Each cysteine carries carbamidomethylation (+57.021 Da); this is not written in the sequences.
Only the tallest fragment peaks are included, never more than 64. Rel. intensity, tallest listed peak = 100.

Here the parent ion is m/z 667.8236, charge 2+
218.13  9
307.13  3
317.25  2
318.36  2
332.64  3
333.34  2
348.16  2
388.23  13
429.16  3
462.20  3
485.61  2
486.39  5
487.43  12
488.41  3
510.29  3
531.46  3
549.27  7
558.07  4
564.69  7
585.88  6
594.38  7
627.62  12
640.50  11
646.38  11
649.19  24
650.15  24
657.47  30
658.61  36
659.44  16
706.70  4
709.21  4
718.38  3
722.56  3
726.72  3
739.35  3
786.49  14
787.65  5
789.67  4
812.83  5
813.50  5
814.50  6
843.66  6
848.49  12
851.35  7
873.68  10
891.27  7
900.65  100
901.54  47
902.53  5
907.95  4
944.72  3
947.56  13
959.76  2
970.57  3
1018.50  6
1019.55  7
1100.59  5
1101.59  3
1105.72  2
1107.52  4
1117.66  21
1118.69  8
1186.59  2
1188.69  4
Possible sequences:
#1 CGFN(-nh3)SEGIVAVAK: 70%
Marked peaks: b_2 or y_2 = 218.13; y_3 = 317.25; y_4 = 388.23; b_4 = 462.20; y_5 = 487.43; y_5 isotope = 488.41; b_5 = 549.27; y_7-NH3 = 640.50; y_7 = 657.47; parent-H2O++ = 658.61; b_7-NH3 = 718.38; y_8 = 786.49; y_8 isotope = 787.65; b_8 = 848.49; y_9 = 873.68; b_9 = 947.56; y_10 = 970.57; b_10 = 1018.50; y_11 or b_11 = 1117.66; b_12 = 1188.69

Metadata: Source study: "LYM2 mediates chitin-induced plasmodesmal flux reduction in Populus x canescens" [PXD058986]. Source organism: Populus tremula x Populus alba. The study asks whether poplar LYM2 paralogs and PcLYM2-2 splice variants are made as proteins and bind chitin. Leaf protein extracts of soil-grown grey poplar were enriched on chitin magnetic beads, and the pull-downs were separated by SDS-PAGE, digested in-gel and analysed by LC-MS/MS; there is no control group. Recorded for this sample: strain: INRA 717-1B4; material: leaf; extract: chitin bead affinity pull-down, SDS-PAGE gel slice in-gel tryptic digest. The proteins were cleaved with trypsin. Note that the instrument was LTQ Orbitrap Velos. Low-resolution MS/MS; allow 0.5 m/z on fragment masses.